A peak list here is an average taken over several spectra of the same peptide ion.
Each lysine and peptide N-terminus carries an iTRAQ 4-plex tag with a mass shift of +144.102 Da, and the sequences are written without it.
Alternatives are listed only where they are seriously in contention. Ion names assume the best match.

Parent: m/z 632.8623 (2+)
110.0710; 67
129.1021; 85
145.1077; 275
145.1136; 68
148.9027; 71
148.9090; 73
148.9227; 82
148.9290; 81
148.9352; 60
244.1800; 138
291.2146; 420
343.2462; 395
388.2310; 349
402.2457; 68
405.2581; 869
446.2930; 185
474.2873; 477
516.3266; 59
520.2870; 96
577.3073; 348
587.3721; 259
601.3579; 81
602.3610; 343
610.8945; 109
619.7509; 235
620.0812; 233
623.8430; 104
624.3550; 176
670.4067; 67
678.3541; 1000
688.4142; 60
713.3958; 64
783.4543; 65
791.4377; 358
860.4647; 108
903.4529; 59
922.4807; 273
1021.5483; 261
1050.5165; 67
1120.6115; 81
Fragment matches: {"145.1077": "tag ion", "244.1800": "b1", "291.2146": "y1", "343.2462": "b2", "388.2310": "y2-NH3", "405.2581": "y2", "446.2930": "a3", "474.2873": "b3", "520.2870": "y3", "577.3073": "y4", "587.3721": "b4", "624.3550": "parent-NH3++", "670.4067": "b5-H2O", "678.3541": "y5", "688.4142": "b5", "791.4377": "y6", "860.4647": "b7", "922.4807": "y7", "1021.5483": "y8"}
Likeliest peptide: VVMITGDNK
Match confidence: 99%
Next best: none
PTMs: only the fixed ones
Calculated mass: 1263.7100 Da
Matched intensity: 74%

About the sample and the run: The sample analysed here came from Plasmodium falciparum. These are HCD spectra.